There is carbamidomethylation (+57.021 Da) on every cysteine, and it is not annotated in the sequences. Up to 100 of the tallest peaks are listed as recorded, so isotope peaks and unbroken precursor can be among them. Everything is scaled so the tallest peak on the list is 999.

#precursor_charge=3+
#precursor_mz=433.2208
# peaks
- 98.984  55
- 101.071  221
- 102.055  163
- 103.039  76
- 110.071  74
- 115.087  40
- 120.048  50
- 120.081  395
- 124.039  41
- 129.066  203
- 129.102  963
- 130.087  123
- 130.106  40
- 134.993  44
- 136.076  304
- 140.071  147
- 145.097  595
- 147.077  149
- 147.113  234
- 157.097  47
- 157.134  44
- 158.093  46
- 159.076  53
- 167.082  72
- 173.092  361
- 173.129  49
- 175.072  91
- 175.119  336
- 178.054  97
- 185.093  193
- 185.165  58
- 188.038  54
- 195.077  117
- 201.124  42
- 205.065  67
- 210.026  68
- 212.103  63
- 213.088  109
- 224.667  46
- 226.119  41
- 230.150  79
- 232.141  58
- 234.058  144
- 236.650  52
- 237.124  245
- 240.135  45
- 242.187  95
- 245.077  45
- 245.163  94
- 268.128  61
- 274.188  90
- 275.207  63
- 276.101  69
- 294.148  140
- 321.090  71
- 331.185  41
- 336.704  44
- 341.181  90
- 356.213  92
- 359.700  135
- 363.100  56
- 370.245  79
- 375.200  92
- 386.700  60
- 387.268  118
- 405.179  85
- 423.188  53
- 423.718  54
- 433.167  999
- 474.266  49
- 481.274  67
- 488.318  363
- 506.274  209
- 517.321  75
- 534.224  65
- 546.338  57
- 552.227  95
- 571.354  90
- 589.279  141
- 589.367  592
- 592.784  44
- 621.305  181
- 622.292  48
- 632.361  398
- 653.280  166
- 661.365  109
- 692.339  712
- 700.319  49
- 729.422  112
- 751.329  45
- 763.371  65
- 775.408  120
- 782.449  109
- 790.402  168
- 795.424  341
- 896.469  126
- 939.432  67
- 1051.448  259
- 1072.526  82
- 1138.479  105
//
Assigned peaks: 147.11 (y1), 294.15 (y2), 423.19 (y3), 552.23 (y4), 653.28 (y5), 592.78 (y9++), 242.19 (b2), 370.25 (b3), 129.10 (y1-H2O), 130.09 (y1-NH3), 230.15 (y2-CH4SO), 405.18 (y3-H2O), 534.22 (y4-H2O), 589.28 (y5-CH4SO), 101.07 (Q immonium), 102.06 (E immonium), 120.08 (F immonium), 130.11 (y1-H2O 13C)
Possible peptides:
  LKQFQTEEM[Oxidation]K (prob. 90%)
Bonds covered: 8 of 9 | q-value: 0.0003 | Source protein: Importin subunit beta-4 (KAP123, P40069) | Residues: 1075-1084 | Order not fixed by the main ion series: F4-Q5

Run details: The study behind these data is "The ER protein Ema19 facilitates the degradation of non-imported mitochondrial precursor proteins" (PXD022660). Species listed for the study: Chlamydomonas reinhardtii and Saccharomyces cerevisiae. Recorded for this sample: material: cell lysate; medium: full medium with 2% glucose; extract: GFP-Trap co-immunoprecipitation, on-bead tryptic digest. Proteins were digested with trypsin. The instrument was Q Exactive HF. These are deconvoluted peaks, so an ion of higher charge, the precursor included, can appear at its 1+ m/z.